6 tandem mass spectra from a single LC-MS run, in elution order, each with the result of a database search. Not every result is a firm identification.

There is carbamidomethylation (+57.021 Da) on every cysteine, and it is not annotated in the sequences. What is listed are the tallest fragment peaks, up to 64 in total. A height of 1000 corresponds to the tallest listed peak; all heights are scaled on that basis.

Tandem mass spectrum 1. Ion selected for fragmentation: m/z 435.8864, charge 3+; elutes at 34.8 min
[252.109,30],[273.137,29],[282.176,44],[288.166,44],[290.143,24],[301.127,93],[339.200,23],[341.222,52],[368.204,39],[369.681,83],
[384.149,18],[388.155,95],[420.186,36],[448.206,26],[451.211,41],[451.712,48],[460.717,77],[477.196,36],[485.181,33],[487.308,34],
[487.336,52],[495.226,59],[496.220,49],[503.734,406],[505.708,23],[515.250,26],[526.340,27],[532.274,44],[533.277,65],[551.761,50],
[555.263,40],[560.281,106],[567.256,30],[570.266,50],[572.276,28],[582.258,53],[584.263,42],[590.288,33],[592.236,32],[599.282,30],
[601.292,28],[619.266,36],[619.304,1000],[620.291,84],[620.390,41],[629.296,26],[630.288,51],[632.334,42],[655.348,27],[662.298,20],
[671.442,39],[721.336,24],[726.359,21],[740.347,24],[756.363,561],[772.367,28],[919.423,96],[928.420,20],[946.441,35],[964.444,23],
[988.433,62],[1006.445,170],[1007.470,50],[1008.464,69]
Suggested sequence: SVISYHSLEDR, probability 0.99
Peak labels:
290.143	y2
532.274	y4
619.304	y5
756.363	y6
919.423	y7
1006.445	y8
503.734	y8++
560.281	y9++
515.250	y4-NH3
601.292	y5-H2O
369.681	y6-H2O++
451.211	y7-H2O++
451.712	y7-NH3++
988.433	y8-H2O
495.226	y8-NH3++
551.761	y9-NH3++
282.176	b3-H2O
273.137	int YH-CO
301.127	int YH

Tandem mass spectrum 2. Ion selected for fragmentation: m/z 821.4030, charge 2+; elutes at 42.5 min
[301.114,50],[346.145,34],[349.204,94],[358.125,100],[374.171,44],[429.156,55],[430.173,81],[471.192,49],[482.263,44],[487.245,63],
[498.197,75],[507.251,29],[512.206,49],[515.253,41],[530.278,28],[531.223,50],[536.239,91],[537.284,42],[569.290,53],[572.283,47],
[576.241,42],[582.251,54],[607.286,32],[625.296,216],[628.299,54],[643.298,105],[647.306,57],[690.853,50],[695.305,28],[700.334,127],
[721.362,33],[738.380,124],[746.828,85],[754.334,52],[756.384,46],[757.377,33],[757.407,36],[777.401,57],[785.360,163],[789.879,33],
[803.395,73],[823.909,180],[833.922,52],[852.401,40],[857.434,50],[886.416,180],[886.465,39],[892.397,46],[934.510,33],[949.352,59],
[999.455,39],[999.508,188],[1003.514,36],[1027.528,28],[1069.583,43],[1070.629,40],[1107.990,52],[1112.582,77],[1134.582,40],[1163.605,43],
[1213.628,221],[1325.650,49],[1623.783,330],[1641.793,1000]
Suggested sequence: AGN[Deamidated]GQTILTSEGYTTK, probability 0.95
Peak labels:
349.204	y3
569.290	y5
785.360	y7
886.416	y8
999.508	y9
1112.582	y10
1213.628	y11
757.377	y14++
301.114	b4
643.298	b7
756.384	b8
857.434	b9
690.853	y13-H2O++
512.206	b6-H2O
625.296	b7-H2O
738.380	b8-H2O
1641.793	parent

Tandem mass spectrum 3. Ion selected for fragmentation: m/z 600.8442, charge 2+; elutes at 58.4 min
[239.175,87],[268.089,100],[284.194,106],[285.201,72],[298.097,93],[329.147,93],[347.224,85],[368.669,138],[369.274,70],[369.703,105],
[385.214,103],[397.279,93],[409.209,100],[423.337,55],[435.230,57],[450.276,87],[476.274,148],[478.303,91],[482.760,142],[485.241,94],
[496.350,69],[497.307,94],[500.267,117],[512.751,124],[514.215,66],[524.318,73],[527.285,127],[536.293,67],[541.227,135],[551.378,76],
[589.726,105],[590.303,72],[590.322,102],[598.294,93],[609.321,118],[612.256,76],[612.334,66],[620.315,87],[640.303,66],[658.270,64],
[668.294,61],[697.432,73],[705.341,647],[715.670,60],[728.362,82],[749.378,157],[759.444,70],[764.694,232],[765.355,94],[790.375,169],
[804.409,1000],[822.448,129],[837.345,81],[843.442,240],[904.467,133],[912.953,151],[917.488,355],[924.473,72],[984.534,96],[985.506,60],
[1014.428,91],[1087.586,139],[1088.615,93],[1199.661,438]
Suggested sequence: IGLIVN[Deamidated]NESIK, probability 0.60 or IGLIVNN[Deamidated]ESIK, probability 0.35
Too few site-determining ions to place the modification firmly.
Peak labels (top candidate):
347.224	y3
476.274	y4
590.322	y5
705.341	y6
804.409	y7
917.488	y8
1087.586	y10
284.194	b3
397.279	b4
496.350	b5
924.473	b9-NH3
329.147	int VN[Deamidated]N

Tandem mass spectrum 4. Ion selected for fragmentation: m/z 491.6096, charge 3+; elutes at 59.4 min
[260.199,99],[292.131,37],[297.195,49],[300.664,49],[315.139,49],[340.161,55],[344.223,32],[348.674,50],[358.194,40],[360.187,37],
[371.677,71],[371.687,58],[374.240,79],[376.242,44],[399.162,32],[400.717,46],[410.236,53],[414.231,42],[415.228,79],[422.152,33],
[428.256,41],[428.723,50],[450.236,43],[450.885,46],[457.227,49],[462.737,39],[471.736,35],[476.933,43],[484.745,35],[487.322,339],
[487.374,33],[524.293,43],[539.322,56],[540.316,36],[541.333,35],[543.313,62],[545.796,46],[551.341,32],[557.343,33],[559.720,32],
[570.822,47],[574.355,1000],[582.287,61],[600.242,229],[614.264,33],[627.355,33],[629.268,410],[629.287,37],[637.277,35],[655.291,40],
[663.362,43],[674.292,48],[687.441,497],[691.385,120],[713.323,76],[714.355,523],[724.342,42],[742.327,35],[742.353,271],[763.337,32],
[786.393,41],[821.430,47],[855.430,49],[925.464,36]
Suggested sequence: T[Dehydrated]TGMKGDIISLNLK, probability 0.15 or TT[Dehydrated]GMKGDIISLNLK, probability 0.15 or TTGMKGD[Dehydrated]IISLNLK, probability 0.05 or other, probability 0.65
Too few site-determining ions to place the modification firmly.
Peak labels (top candidate):
260.199	y2
374.240	y3
487.322	y4
574.355	y5
687.441	y6
344.223	y6++
450.236	b9++
655.291	b7-H2O
484.745	b10-H2O++

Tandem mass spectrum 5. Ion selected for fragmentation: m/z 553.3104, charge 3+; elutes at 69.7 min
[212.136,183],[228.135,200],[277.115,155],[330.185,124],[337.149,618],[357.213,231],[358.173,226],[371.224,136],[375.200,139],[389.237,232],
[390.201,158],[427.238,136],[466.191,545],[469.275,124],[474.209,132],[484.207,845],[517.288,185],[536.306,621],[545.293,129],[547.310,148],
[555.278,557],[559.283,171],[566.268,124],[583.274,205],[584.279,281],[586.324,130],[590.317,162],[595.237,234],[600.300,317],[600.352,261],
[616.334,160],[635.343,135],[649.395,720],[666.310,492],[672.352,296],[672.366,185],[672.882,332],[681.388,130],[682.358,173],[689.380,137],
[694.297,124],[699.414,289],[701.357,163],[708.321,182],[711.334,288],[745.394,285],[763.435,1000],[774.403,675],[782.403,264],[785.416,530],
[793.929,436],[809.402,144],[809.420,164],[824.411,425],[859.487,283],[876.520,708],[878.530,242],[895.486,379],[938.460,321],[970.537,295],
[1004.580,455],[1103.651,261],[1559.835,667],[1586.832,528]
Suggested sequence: VT[Dehydrated]DKEVQINIFEIK, probability 0.45 or VTD[Dehydrated]KEVQINIFEIK, probability 0.20 or VTDKE[Dehydrated]VQINIFEIK, probability 0.20
Too few site-determining ions to place the modification firmly.
Peak labels (top candidate):
389.237	y3
536.306	y4
649.395	y5
763.435	y6
876.520	y7
1004.580	y8
1103.651	y9
555.278	b5
782.403	b7
895.486	b8
635.343	b11++
371.224	y3-H2O
859.487	y7-NH3
547.310	parent-H2O+++
357.213	int KEV
375.200	int NIF
390.201	int IFE
469.275	int QINI

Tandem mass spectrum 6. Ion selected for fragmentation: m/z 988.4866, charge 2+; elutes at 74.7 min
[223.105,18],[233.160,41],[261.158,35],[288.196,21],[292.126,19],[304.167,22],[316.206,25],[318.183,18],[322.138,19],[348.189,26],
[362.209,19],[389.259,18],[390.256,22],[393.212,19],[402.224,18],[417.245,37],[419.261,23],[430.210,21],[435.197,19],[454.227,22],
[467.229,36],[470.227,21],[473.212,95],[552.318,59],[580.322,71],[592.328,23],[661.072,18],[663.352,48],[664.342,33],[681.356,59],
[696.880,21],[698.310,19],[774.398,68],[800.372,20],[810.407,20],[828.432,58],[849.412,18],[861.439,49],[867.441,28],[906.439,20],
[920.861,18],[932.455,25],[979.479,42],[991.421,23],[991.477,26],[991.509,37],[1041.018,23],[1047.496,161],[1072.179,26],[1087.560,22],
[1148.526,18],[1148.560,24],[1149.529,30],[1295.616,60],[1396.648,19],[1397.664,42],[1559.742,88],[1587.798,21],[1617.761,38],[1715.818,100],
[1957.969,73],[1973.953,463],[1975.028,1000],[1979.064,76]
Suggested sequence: LFVGYTFTDASIDNN[Deamidated]GIK, probability 0.80 or LFVGYTFTDASIDN[Deamidated]NGIK, probability 0.15
Too few site-determining ions to place the modification firmly.
Peak labels (top candidate):
774.398	y7
861.439	y8
932.455	y9
1047.496	y10
1148.526	y11
1295.616	y12
1396.648	y13
1559.742	y14
1715.818	y16
261.158	b2
417.245	b4
580.322	b5
681.356	b6
828.432	b7
800.372	y15-NH3++
849.412	y16-H2O++
663.352	b6-H2O
810.407	b7-H2O
552.318	a5
979.479	parent-H2O++
304.167	int FVG
322.138	int GYT
467.229	int FVGY

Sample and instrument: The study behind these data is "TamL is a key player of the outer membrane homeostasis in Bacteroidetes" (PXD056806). The sample derives from Flavobacterium johnsoniae. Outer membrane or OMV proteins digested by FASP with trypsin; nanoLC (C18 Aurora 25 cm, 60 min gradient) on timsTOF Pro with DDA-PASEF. Sample conditions: medium: CYE medium. The peptides result from digestion with trypsin. Measurements were performed with timsTOF Pro as the instrument.